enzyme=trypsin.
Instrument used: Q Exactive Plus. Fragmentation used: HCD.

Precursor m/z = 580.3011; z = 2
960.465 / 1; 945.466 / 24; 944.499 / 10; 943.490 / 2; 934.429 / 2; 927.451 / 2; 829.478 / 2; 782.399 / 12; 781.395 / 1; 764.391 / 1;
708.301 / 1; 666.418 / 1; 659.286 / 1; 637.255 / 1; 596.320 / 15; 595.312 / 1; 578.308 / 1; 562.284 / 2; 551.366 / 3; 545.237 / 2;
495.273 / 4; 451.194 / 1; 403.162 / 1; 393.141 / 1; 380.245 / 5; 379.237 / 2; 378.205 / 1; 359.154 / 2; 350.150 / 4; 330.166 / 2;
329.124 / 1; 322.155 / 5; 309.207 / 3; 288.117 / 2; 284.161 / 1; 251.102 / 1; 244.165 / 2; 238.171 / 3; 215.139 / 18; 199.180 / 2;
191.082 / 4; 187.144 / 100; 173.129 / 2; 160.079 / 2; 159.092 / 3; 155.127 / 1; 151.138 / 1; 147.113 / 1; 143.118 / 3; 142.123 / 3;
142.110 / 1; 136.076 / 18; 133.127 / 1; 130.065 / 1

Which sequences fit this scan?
{"TIYWTDAASK[Label:2H(4)]": "99%"}

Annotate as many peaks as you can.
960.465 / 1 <?>; 945.466 / 24 <y8>; 944.499 / 10 <?>; 943.490 / 2 <?>; 934.429 / 2 <?>; 927.451 / 2 <y8-H2O>; 829.478 / 2 <?>; 782.399 / 12 <y7>; 781.395 / 1 <?>; 764.391 / 1 <y7-H2O>;
708.301 / 1 <?>; 666.418 / 1 <?>; 659.286 / 1 <?>; 637.255 / 1 <?>; 596.320 / 15 <y6>; 595.312 / 1 <?>; 578.308 / 1 <y6-H2O>; 562.284 / 2 <?>; 551.366 / 3 <?>; 545.237 / 2 <?>;
495.273 / 4 <y5>; 451.194 / 1 <?>; 403.162 / 1 <int WTD>; 393.141 / 1 <?>; 380.245 / 5 <y4>; 379.237 / 2 <?>; 378.205 / 1 <b3>; 359.154 / 2 <int TDAA>; 350.150 / 4 <int YW>; 330.166 / 2 <?>;
329.124 / 1 <?>; 322.155 / 5 <int YW-CO>; 309.207 / 3 <y3>; 288.117 / 2 <int TDA>; 284.161 / 1 <?>; 251.102 / 1 <?>; 244.165 / 2 <?>; 238.171 / 3 <y2>; 215.139 / 18 <b2>; 199.180 / 2 <?>;
191.082 / 4 <?>; 187.144 / 100 <a2>; 173.129 / 2 <?>; 160.079 / 2 <?>; 159.092 / 3 <immonium W>; 155.127 / 1 <?>; 151.138 / 1 <y1>; 147.113 / 1 <?>; 143.118 / 3 <?>; 142.123 / 3 <?>;
142.110 / 1 <?>; 136.076 / 18 <immonium Y>; 133.127 / 1 <y1-H2O>; 130.065 / 1 <?>

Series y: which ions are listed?
y1, y2, y3, y4, y5, y6, y7 and y8.

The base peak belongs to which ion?
The ion a2 gives the peak at m/z 187.144; it corresponds to the first 2 residues (TI), charge 1+, minus CO.